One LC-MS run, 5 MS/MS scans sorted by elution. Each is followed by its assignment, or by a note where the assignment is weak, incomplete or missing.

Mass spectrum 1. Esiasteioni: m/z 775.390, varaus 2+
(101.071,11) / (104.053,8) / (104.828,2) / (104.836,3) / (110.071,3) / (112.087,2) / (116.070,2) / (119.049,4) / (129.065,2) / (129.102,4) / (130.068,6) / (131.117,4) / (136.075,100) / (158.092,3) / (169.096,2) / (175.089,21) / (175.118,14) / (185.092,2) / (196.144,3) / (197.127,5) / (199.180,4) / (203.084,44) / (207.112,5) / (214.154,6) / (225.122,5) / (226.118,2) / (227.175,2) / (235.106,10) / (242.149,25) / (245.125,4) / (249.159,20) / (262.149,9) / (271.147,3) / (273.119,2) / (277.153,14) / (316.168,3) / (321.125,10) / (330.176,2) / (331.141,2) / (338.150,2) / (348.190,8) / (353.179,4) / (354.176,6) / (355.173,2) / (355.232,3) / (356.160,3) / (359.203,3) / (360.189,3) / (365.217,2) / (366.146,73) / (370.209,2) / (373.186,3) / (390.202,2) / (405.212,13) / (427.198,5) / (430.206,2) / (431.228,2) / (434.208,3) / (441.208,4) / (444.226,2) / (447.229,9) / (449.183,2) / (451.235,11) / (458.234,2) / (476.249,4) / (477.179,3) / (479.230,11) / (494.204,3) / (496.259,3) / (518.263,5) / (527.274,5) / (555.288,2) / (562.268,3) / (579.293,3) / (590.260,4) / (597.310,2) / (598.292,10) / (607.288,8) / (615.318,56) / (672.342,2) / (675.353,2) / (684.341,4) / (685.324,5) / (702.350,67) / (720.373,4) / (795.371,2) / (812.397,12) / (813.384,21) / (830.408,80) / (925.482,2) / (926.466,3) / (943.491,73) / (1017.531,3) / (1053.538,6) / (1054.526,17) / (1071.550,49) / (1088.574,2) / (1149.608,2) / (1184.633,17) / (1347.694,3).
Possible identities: unknown

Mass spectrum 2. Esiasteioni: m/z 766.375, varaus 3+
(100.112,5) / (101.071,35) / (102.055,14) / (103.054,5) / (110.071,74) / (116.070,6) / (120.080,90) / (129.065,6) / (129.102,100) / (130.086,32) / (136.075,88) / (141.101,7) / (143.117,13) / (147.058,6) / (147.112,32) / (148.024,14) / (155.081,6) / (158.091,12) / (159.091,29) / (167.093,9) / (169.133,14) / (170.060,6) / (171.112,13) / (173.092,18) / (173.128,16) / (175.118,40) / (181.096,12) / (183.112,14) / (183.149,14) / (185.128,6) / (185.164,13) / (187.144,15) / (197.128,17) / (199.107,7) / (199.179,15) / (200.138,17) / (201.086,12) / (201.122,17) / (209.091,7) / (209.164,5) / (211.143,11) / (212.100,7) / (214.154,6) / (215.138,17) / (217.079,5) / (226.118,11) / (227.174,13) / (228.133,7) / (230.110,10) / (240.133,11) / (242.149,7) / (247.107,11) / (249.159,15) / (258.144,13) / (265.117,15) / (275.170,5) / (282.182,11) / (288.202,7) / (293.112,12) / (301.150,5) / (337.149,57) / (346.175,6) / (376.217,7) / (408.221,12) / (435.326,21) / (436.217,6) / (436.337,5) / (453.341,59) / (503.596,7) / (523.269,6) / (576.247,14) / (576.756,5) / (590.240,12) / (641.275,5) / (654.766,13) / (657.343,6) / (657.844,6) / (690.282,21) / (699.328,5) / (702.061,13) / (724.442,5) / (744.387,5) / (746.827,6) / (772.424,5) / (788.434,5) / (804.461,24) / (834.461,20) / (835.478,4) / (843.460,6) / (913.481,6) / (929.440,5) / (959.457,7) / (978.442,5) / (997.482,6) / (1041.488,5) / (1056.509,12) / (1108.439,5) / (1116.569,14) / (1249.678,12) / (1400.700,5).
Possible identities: not identified

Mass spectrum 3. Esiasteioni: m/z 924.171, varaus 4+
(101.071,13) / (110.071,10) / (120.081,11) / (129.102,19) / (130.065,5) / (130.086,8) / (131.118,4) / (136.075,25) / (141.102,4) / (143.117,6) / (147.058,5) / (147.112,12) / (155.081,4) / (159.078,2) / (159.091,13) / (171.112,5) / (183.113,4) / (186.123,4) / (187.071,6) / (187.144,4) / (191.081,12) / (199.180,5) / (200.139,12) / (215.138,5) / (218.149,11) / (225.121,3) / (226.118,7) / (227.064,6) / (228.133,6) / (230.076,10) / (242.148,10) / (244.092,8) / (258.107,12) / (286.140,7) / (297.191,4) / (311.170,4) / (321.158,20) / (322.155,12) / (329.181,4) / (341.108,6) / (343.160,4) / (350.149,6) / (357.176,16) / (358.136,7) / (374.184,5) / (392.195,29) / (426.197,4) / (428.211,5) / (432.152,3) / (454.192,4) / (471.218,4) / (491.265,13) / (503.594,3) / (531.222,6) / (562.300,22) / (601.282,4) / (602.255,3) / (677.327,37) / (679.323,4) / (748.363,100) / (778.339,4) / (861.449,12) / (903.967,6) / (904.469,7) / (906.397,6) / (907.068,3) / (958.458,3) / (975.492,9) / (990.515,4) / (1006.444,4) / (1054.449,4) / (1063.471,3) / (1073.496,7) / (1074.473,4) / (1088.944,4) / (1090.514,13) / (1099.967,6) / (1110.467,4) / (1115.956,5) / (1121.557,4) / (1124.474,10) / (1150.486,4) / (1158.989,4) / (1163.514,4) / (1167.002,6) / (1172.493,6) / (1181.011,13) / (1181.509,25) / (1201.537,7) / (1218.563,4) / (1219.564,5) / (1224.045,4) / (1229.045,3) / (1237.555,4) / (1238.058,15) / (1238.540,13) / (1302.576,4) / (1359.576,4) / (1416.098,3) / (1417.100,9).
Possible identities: not identified

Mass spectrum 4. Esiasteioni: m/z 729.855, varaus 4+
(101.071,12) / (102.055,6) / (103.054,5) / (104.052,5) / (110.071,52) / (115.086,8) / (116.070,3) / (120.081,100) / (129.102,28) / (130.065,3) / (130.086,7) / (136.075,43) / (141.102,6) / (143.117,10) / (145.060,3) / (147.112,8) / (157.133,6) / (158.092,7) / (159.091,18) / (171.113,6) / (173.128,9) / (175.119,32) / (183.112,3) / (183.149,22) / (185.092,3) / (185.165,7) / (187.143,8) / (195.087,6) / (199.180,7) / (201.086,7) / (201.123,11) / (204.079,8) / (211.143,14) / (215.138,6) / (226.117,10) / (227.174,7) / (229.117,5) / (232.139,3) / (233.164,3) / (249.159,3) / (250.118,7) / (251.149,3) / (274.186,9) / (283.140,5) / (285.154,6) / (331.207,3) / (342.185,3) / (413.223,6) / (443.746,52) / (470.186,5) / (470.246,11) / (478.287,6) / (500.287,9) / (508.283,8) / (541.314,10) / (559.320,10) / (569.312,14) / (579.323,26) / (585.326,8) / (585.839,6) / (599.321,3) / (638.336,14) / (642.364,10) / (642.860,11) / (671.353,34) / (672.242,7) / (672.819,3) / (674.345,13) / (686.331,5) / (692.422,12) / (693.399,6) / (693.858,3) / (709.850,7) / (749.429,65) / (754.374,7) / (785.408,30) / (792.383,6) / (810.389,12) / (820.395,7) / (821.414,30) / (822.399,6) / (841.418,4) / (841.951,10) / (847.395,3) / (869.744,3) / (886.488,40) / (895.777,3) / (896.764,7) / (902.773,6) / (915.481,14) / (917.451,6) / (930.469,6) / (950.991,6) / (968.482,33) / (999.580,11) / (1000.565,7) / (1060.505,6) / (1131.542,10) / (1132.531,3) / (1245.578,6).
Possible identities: no peptide assigned

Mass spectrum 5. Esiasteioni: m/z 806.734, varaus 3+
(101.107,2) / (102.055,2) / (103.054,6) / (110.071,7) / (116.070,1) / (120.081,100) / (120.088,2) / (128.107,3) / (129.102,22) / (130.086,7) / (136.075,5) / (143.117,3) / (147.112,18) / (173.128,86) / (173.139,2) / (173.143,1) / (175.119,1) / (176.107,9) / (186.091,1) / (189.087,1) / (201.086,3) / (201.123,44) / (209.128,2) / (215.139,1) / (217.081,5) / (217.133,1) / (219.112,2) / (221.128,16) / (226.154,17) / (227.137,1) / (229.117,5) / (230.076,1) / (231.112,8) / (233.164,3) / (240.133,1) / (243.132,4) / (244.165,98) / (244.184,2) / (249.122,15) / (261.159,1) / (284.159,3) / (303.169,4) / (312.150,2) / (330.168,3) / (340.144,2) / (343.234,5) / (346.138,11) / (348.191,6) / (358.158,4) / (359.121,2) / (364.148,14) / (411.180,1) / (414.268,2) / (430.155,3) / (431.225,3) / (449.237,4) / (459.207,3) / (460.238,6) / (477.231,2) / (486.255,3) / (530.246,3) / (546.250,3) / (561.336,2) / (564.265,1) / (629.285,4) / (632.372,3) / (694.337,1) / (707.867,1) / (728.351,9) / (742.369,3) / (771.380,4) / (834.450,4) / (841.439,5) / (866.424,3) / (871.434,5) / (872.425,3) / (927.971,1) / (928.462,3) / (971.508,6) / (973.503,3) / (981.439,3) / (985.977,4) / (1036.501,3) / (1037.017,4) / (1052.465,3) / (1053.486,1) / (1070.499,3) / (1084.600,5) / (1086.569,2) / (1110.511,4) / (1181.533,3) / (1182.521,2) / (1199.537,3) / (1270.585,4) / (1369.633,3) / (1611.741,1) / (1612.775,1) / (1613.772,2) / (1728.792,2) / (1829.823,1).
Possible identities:
1. SLFTDLEAENDVLHCVAFAVPK [0.99]
What each peak is:
y1: 147.112
y2: 244.165
y3: 343.234
y4: 414.268
y5: 561.336
y6: 632.372
y8: 834.450
y9: 971.508
y9^2: 486.255
y10: 1084.600
y14^2: 771.380
y16^2: 871.434
y17^2: 927.971
b2: 201.123
b3: 348.191
b4: 449.237
b5: 564.265
y1-18: 129.102
y1-17: 130.086
y2-18: 226.154
y2-17: 227.137
b4-18: 431.225
b5-18: 546.250
a2: 173.128
internal-TD-28: 189.087
internal-EA: 201.086
internal-LE-28: 215.139
internal-TD: 217.081
internal-AF: 219.112
internal-FT-28: 221.128
internal-DL: 229.117
internal-ND: 230.076
internal-FT-18: 231.112
internal-LF-28: 233.164
internal-LE: 243.132
internal-FT: 249.122
internal-LF: 261.159
internal-HCV: 340.144
internal-FTD-18: 346.138
internal-DLE: 358.158
internal-END: 359.121
internal-FTD: 364.148
internal-HCVA: 411.180
internal-AEND: 430.155
internal-TDLE: 459.207
internal-LFTD: 477.231
imm K: 101.107
imm E: 102.055
imm H: 110.071
imm F: 120.081

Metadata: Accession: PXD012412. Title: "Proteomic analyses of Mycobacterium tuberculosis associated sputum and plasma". The study's record names Mycobacterium tuberculosis and Homo sapiens. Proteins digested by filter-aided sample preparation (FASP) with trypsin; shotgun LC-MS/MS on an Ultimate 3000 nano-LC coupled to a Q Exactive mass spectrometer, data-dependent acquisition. Experimental condition: extract: FASP tryptic digest. Digest: trypsin. Acquisition: HCD on Q Exactive.